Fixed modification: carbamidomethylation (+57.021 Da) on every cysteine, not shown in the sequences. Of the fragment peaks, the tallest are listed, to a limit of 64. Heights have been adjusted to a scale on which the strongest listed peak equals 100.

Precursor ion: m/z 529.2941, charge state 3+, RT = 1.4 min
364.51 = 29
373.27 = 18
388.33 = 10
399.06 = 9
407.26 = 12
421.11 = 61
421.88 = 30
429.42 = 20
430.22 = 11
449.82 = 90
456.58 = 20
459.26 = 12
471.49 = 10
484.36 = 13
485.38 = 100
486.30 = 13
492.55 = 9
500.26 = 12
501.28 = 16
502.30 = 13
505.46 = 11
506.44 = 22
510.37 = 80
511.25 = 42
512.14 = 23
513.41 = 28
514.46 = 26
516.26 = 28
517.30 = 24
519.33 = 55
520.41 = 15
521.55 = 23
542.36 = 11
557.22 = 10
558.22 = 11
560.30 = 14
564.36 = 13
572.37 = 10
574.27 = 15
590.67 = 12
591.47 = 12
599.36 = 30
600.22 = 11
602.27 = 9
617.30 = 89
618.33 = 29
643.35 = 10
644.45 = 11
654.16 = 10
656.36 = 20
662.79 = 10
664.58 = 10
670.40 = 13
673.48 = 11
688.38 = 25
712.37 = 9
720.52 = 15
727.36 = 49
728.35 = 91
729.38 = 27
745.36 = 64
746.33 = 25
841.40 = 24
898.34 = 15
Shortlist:
* LM[Oxidation]LPAWLGAGTALQK | 0.99
Modified residues: oxidation on M2; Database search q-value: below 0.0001; Order not shown by the fragments: L1-P4, A5-W6, A12-L13
Peak identities: 373.27 = y8 2+, 421.11 = b7 2+, 449.82 = b8 2+, 459.26 = y4, 485.38 = b9 2+, 558.22 = y11 2+, 560.30 = y5, 564.36 = b11 2+, 617.30 = y6, 618.33 = y6 iso1, 656.36 = b13 2+, 688.38 = y7, 720.52 = b14 2+, 728.35 = b6, 729.38 = b6 iso1, 745.36 = y8, 746.33 = y8 iso1, 841.40 = b7, 898.34 = b8

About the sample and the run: Digest: trypsin. Instrument of acquisition: LTQ Orbitrap Velos. Low-resolution MS/MS; allow 0.5 m/z on fragment masses.